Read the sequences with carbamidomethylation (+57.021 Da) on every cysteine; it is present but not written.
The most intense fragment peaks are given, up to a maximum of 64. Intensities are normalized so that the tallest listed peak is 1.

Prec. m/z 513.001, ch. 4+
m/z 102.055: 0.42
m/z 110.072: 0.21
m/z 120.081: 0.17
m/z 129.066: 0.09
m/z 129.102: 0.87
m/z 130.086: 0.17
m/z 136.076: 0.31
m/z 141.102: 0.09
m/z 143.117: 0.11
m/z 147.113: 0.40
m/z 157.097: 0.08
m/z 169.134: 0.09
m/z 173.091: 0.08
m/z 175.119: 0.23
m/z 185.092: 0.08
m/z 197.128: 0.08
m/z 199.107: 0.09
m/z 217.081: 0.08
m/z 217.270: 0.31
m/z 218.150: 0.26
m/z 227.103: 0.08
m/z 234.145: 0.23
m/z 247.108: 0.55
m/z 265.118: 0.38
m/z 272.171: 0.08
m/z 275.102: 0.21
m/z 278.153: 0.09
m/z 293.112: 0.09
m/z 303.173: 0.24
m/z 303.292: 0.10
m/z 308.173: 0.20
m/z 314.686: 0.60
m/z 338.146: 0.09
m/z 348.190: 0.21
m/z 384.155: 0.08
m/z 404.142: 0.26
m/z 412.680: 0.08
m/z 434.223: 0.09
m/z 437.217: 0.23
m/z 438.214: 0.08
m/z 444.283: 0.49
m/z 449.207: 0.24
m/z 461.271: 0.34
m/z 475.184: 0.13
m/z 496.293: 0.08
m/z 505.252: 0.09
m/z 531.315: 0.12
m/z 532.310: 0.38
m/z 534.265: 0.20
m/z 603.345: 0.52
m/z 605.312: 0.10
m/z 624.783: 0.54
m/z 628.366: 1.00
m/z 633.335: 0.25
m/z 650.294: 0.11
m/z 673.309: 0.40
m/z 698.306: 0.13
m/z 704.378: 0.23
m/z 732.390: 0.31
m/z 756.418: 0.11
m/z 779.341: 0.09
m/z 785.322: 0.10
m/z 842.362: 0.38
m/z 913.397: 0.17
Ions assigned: {"147.113": "y1", "218.150": "y2", "434.223": "y4", "650.294": "y6", "779.341": "y7", "624.783": "y11^2", "673.309": "y12^2", "449.207": "y12^3", "308.173": "b3", "437.217": "b4", "534.265": "b5", "633.335": "b6", "704.378": "b7", "129.102": "y1-H2O", "130.086": "y1-NH3", "505.252": "b10-H2O^2", "143.117": "a2", "338.146": "internal AHE", "102.055": "imm E", "110.072": "imm H"}
Peptide: VAHEPVAPPEDKESESEAK - 0.99
PTMs: none
Elemental formula: C87H137N23O34
Monoisotopic mass: 2047.9698 Da
Explained intensity: 35%
Backbone bonds with an ion: 11 of 18
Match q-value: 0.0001
From protein: Phosphatidate cytidylyltransferase 2 (CDS2, O95674)
Observed mass: 2047.975 Da
Stretches of unproven order: V1-H3, P9-K12, S14-E15, S16-E17
Looks chimeric with: EYEAALNSK (2+), giving y2 234.145, b2 293.112, y3 348.190, y4 461.271, y5 532.310, y6 603.345, y7 732.390

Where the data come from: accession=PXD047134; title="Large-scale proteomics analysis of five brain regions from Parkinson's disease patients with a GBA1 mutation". The sample was prepared from Homo sapiens. Recorded for this sample: material: brain tissue; clinical group: control. Digest: trypsin. Fragmentation: HCD; instrument: Q Exactive HF.